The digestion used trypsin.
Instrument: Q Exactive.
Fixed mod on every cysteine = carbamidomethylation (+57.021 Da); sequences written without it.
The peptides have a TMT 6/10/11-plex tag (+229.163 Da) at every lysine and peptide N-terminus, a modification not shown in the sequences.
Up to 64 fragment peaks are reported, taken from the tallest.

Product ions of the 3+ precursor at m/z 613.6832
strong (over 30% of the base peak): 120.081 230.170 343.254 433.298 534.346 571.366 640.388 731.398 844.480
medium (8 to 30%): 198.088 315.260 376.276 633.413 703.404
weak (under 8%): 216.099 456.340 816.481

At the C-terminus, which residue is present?
It is lysine (K).

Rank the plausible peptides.
IIDCLFNTVTGK - 0.99

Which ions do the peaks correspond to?
ion	m/z
Imm-F	120.081
internal NT-H2O	198.088
internal NT	216.099
whole tag	230.170
a1	315.260
b1	343.254
y1	376.276
y2	433.298
b2	456.340
y3	534.346
b3	571.366
y4	633.413
a4	703.404
b4	731.398
a5	816.481
b5	844.480

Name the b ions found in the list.
b1, b2, b3, b4 and b5.

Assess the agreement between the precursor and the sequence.
The calculated value is m/z 613.6865, and the resulting error is -5.4 ppm.